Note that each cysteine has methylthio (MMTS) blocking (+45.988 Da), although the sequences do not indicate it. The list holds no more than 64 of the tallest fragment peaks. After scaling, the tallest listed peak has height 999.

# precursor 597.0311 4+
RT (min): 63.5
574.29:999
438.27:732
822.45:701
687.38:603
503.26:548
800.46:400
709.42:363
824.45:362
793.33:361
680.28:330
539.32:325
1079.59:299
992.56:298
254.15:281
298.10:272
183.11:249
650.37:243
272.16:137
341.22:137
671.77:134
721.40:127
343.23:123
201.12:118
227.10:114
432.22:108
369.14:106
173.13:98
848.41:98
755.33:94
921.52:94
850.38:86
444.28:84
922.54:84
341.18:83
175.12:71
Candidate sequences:
1. (-17.03)-QASEHDHKAEENPELLAAQER [90%]
Formula: C99H153N31O38 | Precursor neutral mass: 2384.095 Da | Stretches of unproven order: Q1-N12, P13-E14, Q19-E20
Peak identities: 175.12 -> y1 | 432.22 -> y3 | 503.26 -> y4 | 574.29 -> y5 | 671.77 -> b12-17^2 | 680.28 -> b12^2 | 687.38 -> y6 | 793.33 -> b14^2 | 800.46 -> y7

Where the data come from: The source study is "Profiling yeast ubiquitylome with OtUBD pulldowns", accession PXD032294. Species of origin: Saccharomyces cerevisiae. The sample: material: whole cell lysate, affinity pulldown eluate; medium: YPD; time: mid-exponential phase. Proteins were cut into peptides with trypsin. The spectra were recorded on Q Exactive.